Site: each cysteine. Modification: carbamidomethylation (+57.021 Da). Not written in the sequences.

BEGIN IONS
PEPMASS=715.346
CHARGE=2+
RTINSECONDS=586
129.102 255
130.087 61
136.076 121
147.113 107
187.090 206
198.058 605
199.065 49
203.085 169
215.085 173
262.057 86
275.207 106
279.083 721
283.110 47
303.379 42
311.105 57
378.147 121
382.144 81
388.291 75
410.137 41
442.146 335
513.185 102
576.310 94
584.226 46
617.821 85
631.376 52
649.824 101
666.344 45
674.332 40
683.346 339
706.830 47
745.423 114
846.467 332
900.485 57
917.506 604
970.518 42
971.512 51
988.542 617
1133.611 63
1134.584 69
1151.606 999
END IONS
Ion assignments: 129.102 is y1-H2O, 130.087 is y1-NH3, 136.076 is imm Y, 147.113 is y1, 215.085 is b2-CH4SO, 275.207 is y2, 279.083 is b2, 283.110 is int. M[Oxidation]Y-CO, 311.105 is int. M[Oxidation]Y, 378.147 is b3-CH4SO, 382.144 is int. M[Oxidation]YA, 388.291 is y3, 442.146 is b3, 513.185 is b4, 576.310 is y10(2+), 584.226 is b5, 617.821 is y11-CH4SO(2+), 631.376 is y5, 649.824 is y11(2+), 683.346 is prec-CH4SO(2+), 706.830 is prec-NH3(2+), 745.423 is y6, 846.467 is y7, 900.485 is y8-NH3, 917.506 is y8, 971.512 is y9-NH3, 988.542 is y9, 1134.584 is y10-NH3, 1151.606 is y10
Peptide: MM[Oxidation]YAATNNELKK
Posterior probability: 95%
Mods: oxidation on M2
Monoisotopic mass: 1428.6741 Da
Explained intensity: 81%
Cleavages seen: 10 of 11
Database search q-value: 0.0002

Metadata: Digestion protease: trypsin. The method of fragmentation was HCD.